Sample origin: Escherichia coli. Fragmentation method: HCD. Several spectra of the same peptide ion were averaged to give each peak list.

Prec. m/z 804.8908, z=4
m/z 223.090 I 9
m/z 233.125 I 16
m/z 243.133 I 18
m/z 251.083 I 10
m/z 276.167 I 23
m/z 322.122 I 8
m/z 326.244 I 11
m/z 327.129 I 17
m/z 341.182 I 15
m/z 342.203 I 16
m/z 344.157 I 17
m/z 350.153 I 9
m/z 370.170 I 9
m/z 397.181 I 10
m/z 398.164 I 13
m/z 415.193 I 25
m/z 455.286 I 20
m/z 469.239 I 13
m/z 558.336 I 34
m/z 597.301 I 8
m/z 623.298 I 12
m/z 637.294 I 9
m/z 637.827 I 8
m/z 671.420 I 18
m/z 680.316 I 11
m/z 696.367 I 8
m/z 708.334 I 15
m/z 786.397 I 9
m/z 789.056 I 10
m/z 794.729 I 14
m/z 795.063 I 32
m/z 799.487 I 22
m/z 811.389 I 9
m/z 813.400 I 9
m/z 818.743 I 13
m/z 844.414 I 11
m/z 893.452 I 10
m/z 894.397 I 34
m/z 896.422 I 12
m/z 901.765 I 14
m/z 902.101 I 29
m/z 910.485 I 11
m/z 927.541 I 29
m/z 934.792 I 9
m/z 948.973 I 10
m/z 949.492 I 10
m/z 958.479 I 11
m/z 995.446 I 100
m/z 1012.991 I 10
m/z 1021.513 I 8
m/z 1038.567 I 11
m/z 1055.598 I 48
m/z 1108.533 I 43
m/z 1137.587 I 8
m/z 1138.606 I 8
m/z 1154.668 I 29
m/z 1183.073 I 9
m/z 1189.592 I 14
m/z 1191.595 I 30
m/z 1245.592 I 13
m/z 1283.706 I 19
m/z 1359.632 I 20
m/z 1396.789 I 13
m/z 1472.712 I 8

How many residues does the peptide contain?
It has 30 residues.

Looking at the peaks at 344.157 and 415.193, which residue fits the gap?
The gap equals 71.036 and corresponds to alanine (A), which has a residue mass of 71.037.

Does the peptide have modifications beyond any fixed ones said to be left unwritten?
No modification to report.

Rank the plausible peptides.
SGAQAVCFAPDKQQVDVINHLTGEAMTETR
Match probability: 99%

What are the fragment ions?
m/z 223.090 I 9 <int. CF-CO>
m/z 233.125 I 16 <unknown>
m/z 243.133 I 18 <unknown>
m/z 251.083 I 10 <int. CF>
m/z 276.167 I 23 <y2+>
m/z 322.122 I 8 <int. CFA>
m/z 326.244 I 11 <unknown>
m/z 327.129 I 17 <b4-NH3+>
m/z 341.182 I 15 <int. PDK>
m/z 342.203 I 16 <unknown>
m/z 344.157 I 17 <b4+>
m/z 350.153 I 9 <int. VCF>
m/z 370.170 I 9 <unknown>
m/z 397.181 I 10 <b5-H2O+>
m/z 398.164 I 13 <b5-NH3+>
m/z 415.193 I 25 <b5+>
m/z 455.286 I 20 <unknown>
m/z 469.239 I 13 <int. PDKQ>
m/z 558.336 I 34 <unknown>
m/z 597.301 I 8 <int. PDKQQ>
m/z 623.298 I 12 <y11++>
m/z 637.294 I 9 <y5+>
m/z 637.827 I 8 <unknown>
m/z 671.420 I 18 <unknown>
m/z 680.316 I 11 <y12++>
m/z 696.367 I 8 <int. PDKQQV>
m/z 708.334 I 15 <y6+>
m/z 786.397 I 9 <y14++>
m/z 789.056 I 10 <unknown>
m/z 794.729 I 14 <y21+++>
m/z 795.063 I 32 <y21+++ isotope>
m/z 799.487 I 22 <unknown>
m/z 811.389 I 9 <unknown>
m/z 813.400 I 9 <unknown>
m/z 818.743 I 13 <unknown>
m/z 844.414 I 11 <unknown>
m/z 893.452 I 10 <y16++>
m/z 894.397 I 34 <y8+>
m/z 896.422 I 12 <unknown>
m/z 901.765 I 14 <y24+++>
m/z 902.101 I 29 <y24+++ isotope>
m/z 910.485 I 11 <unknown>
m/z 927.541 I 29 <unknown>
m/z 934.792 I 9 <y25+++>
m/z 948.973 I 10 <y17-NH3++>
m/z 949.492 I 10 <unknown>
m/z 958.479 I 11 <y26+++>
m/z 995.446 I 100 <y9+>
m/z 1012.991 I 10 <y18-NH3++>
m/z 1021.513 I 8 <y18++>
m/z 1038.567 I 11 <unknown>
m/z 1055.598 I 48 <unknown>
m/z 1108.533 I 43 <y10+>
m/z 1137.587 I 8 <unknown>
m/z 1138.606 I 8 <unknown>
m/z 1154.668 I 29 <unknown>
m/z 1183.073 I 9 <y21-NH3++>
m/z 1189.592 I 14 <unknown>
m/z 1191.595 I 30 <y21++>
m/z 1245.592 I 13 <y11+>
m/z 1283.706 I 19 <unknown>
m/z 1359.632 I 20 <y12+>
m/z 1396.789 I 13 <unknown>
m/z 1472.712 I 8 <y13+>

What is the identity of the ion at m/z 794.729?
m/z 794.729 is labelled y21+++, which refers to the last 21 residues (PDKQQVDVINHLTGEAMTETR), charge 3+.

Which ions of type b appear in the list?
b4 and b5.